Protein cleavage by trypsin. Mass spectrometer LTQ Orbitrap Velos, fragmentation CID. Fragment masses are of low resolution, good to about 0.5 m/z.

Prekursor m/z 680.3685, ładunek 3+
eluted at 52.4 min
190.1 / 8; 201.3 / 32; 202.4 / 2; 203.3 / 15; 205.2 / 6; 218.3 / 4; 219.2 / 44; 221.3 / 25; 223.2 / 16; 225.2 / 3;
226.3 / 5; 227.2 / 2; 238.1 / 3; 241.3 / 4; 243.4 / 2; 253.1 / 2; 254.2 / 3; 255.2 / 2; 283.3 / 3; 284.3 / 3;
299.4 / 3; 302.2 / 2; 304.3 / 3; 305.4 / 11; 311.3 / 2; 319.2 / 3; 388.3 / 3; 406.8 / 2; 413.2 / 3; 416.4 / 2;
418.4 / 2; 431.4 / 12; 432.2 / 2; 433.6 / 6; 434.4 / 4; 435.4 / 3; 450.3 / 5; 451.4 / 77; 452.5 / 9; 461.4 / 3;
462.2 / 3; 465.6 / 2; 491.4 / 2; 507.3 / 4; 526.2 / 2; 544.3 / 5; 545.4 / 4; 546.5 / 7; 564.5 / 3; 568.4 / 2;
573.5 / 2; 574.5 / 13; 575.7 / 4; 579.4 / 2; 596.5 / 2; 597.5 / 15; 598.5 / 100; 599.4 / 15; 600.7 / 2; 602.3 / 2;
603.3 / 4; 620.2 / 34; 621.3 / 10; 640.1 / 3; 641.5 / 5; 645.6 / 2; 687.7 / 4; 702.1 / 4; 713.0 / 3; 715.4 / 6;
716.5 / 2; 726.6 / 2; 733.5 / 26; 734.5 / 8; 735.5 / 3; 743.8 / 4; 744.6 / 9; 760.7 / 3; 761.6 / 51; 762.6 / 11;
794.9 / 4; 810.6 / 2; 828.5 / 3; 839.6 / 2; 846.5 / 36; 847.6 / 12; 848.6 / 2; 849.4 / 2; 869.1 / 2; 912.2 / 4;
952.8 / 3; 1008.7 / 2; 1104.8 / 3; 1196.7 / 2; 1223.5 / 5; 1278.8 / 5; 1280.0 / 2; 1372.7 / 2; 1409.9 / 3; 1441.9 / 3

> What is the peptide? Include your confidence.
#1 [+42.0106]-M[+15.9949]EDGELIK[+304.2054]YFK[+304.2054]	99%

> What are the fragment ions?
| m/z | ion |
|---|---|
| 190.1 | b1 |
| 226.3 | y1^2 |
| 319.2 | b2 |
| 451.4 | y1 |
| 452.5 | y1 M+1 |
| 491.4 | b4 |
| 574.5 | y9^3 |
| 597.5 | y4^2 |
| 598.5 | y2 |
| 599.4 | y2 M+1 |
| 602.3 | b5-18 |
| 620.2 | b5 |
| 621.3 | b5 M+1 |
| 640.1 | b8^2 |
| 733.5 | b6 |
| 734.5 | b6 M+1 |
| 744.6 | y3-17 |
| 761.6 | y3 |
| 762.6 | y3 M+1 |
| 846.5 | b7 |
| 847.6 | b7 M+1 |
| 1278.8 | b8 |
| 1280.0 | b8 M+1 |
| 1441.9 | b9 |